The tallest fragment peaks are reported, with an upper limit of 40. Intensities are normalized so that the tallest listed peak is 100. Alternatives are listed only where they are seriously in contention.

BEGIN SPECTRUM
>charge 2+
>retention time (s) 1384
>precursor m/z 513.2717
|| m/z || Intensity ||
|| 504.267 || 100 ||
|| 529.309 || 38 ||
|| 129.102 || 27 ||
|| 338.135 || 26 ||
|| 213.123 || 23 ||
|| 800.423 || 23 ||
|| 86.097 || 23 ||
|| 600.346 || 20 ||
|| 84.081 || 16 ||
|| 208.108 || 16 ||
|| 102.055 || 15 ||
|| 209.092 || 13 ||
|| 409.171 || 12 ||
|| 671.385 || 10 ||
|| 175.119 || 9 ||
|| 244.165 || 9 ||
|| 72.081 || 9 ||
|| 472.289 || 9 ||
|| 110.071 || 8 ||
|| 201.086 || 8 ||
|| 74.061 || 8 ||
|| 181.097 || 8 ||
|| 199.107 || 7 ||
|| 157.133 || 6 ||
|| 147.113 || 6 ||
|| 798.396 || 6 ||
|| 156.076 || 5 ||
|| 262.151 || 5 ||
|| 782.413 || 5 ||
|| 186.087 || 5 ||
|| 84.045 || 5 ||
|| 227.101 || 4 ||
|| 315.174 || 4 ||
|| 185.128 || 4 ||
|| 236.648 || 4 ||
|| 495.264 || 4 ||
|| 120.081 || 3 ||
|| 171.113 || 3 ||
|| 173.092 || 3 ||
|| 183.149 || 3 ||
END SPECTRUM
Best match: QPEAAGPISR - 99%
Elemental formula: C43H72N14O15
Calculated monoisotopic mass: 1024.5302 Da
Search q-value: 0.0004
Source protein: ATP synthase subunit c (atpE_1, A0A9W6LU40)
Measured neutral mass: 1024.529 Da
Peak labels: imm E-H2O = 84.05, imm L/I = 86.10, imm E = 102.06, int. EA-CO = 173.09, y1 = 175.12, int. PE-CO = 199.11, int. EA = 201.09, b2-H2O = 208.11, b2-NH3 = 209.09, int. PE = 227.10, y2 = 262.15, b3-NH3 = 338.14, b4-NH3 = 409.17, y4 = 472.29, precursor-H2O(2+) = 504.27, y5 = 529.31, y6 = 600.35, y7 = 671.39, y8-H2O = 782.41, y8 = 800.42

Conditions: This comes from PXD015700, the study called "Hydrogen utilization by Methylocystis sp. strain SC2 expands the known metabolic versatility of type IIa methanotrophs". Sample from Methylocystis hydrogenophila. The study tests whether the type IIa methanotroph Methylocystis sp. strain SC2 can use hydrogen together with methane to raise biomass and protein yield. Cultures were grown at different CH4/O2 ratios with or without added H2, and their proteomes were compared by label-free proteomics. Sample details: strain: SC2; material: cells. Digestion was done with trypsin. These spectra were measured on Q Exactive.